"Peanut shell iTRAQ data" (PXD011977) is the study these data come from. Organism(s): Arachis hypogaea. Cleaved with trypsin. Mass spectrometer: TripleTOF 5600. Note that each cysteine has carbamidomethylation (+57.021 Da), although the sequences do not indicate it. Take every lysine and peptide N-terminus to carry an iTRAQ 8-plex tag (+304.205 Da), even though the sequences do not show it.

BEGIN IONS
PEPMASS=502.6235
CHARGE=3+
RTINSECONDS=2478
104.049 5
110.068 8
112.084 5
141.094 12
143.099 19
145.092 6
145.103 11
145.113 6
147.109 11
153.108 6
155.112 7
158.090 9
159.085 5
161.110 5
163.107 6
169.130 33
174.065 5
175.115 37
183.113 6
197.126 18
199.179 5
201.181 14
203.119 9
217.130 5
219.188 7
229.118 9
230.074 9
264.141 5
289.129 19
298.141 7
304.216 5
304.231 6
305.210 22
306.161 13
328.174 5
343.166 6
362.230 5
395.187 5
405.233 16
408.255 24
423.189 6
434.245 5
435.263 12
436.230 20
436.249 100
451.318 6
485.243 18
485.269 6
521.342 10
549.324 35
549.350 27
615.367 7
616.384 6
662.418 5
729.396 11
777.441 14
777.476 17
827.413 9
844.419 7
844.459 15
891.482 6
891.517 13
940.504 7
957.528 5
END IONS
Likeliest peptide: MILDNLPVMR - 0.99
Modifications: only the fixed ones; Monoisotopic mass: 1504.8412 Da; Error: +4.9 ppm; Intensity explained: 49%; Bond coverage: 8 of 9; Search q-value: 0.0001; Measured neutral mass: 1504.849 Da; Order not shown by the fragments: L6-P7
Fragment matches: 175.115 -> y1+ | 306.161 -> y2+ | 405.233 -> y3+ | 203.119 -> y3++ | 615.367 -> y5+ | 729.396 -> y6+ | 844.419 -> y7+ | 957.528 -> y8+ | 436.249 -> b1+ | 549.324 -> b2+ | 662.418 -> b3+ | 777.441 -> b4+ | 891.482 -> b5+ | 158.090 -> y1-NH3+ | 289.129 -> y2-NH3+ | 485.243 -> y4-NH3+ | 827.413 -> y7-NH3+ | 940.504 -> y8-NH3+ | 408.255 -> a1+ | 521.342 -> a2+ | 305.210 -> whole tag